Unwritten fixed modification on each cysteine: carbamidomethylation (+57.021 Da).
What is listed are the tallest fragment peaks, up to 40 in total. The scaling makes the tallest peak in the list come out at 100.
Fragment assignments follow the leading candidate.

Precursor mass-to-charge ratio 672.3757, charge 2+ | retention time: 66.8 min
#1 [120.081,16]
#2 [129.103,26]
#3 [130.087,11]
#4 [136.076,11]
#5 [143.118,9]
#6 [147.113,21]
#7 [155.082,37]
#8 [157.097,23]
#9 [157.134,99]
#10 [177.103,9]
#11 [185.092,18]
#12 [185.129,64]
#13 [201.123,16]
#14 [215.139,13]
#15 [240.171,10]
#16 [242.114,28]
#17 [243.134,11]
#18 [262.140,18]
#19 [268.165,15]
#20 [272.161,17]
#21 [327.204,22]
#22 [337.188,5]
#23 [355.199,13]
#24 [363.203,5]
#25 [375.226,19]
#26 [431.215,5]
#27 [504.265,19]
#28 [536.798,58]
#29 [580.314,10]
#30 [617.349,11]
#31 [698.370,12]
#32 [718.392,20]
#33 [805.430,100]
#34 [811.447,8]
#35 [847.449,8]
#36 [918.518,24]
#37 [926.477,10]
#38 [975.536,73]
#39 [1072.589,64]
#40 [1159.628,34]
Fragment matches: y1-H2O at 129.10 | y1-NH3 at 130.09 | y1 at 147.11 | internal PG at 155.08 | internal SP-CO at 157.10 | a2 at 157.13 | internal SP at 185.09 | b2 at 185.13 | internal IS at 201.12 | internal TL at 215.14 | internal SPG at 242.11 | internal LE at 243.13 | y2 at 262.14 | internal PGI at 268.17 | b3 at 272.16 | internal ISPG at 355.20 | y3 at 375.23 | internal STLE at 431.22 | y4 at 504.27 | y10++ at 536.80 | y11++ at 580.31 | y5 at 617.35 | y6 at 718.39 | y7 at 805.43 | y8 at 918.52 | y9 at 975.54 | y10 at 1072.59 | y11 at 1159.63
Sequence: AISPGISTLELDK
ID confidence: 99%
Elemental formula: C59H102N14O21
Explained intensity: 87%
Organism: Clostridioides difficile
Measured neutral mass: 1342.737 Da
Residues whose order the peaks leave open: A1-I2

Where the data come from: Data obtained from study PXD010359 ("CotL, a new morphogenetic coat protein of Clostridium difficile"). Sampled organism(s): Clostridioides difficile 630. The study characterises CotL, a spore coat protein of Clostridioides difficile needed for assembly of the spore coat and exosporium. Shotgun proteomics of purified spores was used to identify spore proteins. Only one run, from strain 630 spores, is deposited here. Experimental condition: strain: 630; material: spores; extract: total spore proteins, urea 8 M. The peptides result from digestion with trypsin. The measurements used Q Exactive HF as the mass spectrometer and HCD for fragmentation.